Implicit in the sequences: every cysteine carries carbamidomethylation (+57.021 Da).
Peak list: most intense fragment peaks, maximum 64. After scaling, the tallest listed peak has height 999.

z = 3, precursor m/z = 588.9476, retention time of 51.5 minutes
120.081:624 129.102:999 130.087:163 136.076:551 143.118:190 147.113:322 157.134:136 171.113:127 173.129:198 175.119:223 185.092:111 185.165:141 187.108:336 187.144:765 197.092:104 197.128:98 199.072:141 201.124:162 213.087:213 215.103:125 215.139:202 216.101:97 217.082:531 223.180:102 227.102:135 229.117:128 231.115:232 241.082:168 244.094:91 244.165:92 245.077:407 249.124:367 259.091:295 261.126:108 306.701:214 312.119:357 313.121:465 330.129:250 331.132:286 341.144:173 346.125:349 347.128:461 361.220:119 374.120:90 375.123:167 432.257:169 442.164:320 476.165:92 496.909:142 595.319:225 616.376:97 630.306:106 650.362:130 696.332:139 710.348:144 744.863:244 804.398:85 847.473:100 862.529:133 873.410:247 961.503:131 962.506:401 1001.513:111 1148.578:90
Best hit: EFPDQFKYDYAVSR (0.99)
Theoretical neutral mass: 1763.8155 Da
Backbone bonds with an ion: 10 of 13
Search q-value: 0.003
Order taken from the database: E1-F2, D4-Q5, V12-S13
Matched peaks: 175.12 (y1+), 361.22 (y3+), 432.26 (y4+), 595.32 (y5+), 710.35 (y6+), 873.41 (y7+), 1001.51 (y8+), 1148.58 (y9+), 696.33 (y11++), 744.86 (y12++), 496.91 (y12+++), 630.31 (y10-NH3++), 249.12 (a2+), 341.14 (internal-PDQ), 442.16 (internal-YDY), 120.08 (Imm-F), 136.08 (Imm-Y)

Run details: Protease for the digest: trypsin. Fragmentation | HCD.